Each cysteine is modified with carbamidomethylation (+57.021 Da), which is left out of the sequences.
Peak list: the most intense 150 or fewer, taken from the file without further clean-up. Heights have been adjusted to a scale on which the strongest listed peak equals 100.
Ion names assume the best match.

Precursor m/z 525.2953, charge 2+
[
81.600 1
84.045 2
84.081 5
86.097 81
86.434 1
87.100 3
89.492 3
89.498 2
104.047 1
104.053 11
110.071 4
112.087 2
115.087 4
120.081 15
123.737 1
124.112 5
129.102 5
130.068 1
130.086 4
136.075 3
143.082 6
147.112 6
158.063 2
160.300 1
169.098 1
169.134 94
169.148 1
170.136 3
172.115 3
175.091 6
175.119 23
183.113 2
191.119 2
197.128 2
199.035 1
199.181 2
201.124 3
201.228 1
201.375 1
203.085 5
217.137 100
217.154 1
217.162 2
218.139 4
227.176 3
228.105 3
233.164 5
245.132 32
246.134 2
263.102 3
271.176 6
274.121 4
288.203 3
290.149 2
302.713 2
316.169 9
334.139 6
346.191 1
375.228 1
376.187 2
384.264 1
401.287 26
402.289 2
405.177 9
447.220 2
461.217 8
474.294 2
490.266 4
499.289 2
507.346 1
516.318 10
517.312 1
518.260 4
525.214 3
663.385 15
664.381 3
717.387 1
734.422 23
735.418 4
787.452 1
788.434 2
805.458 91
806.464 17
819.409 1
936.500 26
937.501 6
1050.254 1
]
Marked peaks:
m/z 175.119: y1 +R
m/z 288.203: y2 +I
m/z 401.287: y3 +I
m/z 516.318: y4 +D
m/z 663.385: y5 +F
m/z 734.422: y6 +A
m/z 805.458: y7 +A
m/z 936.500: y8 +M
m/z 245.132: b2 +IM
m/z 316.169: b3 +A
m/z 271.176: y2-NH3
m/z 384.264: y3-NH3
m/z 499.289: y4-NH3
m/z 717.387: y6-NH3
m/z 787.452: y7-H2O
m/z 788.434: y7-NH3
m/z 217.137: a2
m/z 115.087: internal AA-CO
m/z 143.082: internal AA
m/z 175.091: internal MA-CO
m/z 199.181: internal II-CO
m/z 203.085: internal MA
m/z 227.176: internal II
m/z 263.102: internal FD
m/z 274.121: internal MAA
m/z 290.149: internal AAF
m/z 334.139: internal AFD
m/z 376.187: internal FDI
m/z 405.177: internal AAFD
m/z 86.097: imm(L/I)
m/z 104.053: imm(M)
m/z 112.087: imm(R-NH3)
m/z 120.081: imm(F)
m/z 87.100: imm(L/I) 13C
m/z 218.139: a2 13C
m/z 246.134: b2 13C
m/z 402.289: y3 13C
m/z 806.464: y7 13C
m/z 937.501: y8 13C
Candidates:
1. IMAAFDIIR 99%
Formula: C48H80N12O12S
Theoretical neutral mass: 1048.5739 Da
Error: +2.0 ppm
Intensity explained: 73%
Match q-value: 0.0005
Order taken from the database: none

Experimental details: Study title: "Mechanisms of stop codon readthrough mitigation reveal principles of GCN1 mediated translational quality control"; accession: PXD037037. Organisms in this study: Caenorhabditis elegans and Homo sapiens. The digest was prepared with trypsin. Mass spectrometer: Q Exactive HF. Fragmentation method: HCD.